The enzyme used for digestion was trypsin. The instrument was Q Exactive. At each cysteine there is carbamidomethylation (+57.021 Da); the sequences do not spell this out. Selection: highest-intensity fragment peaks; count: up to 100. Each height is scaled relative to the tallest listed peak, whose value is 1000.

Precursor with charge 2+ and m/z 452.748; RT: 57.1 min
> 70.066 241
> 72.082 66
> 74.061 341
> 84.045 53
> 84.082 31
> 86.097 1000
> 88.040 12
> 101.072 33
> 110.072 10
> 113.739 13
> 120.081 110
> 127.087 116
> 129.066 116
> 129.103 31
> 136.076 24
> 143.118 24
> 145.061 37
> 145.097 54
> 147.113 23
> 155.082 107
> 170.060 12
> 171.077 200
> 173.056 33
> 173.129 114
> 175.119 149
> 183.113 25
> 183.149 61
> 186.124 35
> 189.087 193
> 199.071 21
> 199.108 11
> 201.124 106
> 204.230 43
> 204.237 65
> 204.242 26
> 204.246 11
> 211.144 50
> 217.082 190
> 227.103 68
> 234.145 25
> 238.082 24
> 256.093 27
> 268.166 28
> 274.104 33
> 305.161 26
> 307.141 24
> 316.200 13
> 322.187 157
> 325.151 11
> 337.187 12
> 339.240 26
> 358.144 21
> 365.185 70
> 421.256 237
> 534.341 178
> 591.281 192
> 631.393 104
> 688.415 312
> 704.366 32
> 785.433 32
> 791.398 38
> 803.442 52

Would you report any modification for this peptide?
No, nothing to report.

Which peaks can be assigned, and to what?
* 175.119 = y_1 +R
* 322.187 = y_2 +F
* 421.256 = y_3 +V
* 534.341 = y_4 +L
* 631.393 = y_5 +P
* 316.200 = y_5²⁺
* 688.415 = y_6 +G
* 803.442 = y_7 +D
* 217.082 = b_2 +TD
* 274.104 = b_3 +G
* 305.161 = y_2-NH3
* 785.433 = y_7-H2O
* 199.071 = b_2-H2O
* 256.093 = b_3-H2O
* 74.061 = a_1
* 189.087 = a_2
* 127.087 = int. GP-CO
* 145.061 = int. DG-CO
* 155.082 = int. GP
* 173.056 = int. DG
* 183.149 = int. PL-CO
* 211.144 = int. PL
* 268.166 = int. GPL
* 70.066 = imm. P
* 72.082 = imm. V
* 86.097 = imm. L/I
* 88.040 = imm. D
* 120.081 = imm. F

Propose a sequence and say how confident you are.
TDGPLVFR
Confidence: 99%
Other possibilities: none

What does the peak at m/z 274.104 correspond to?
mz=274.104; ion=b_3; description=the first 3 residues (TDG), charge 1+

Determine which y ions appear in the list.
y1, y2, y3, y4, y5, y6 and y7.

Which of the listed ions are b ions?
b2 and b3.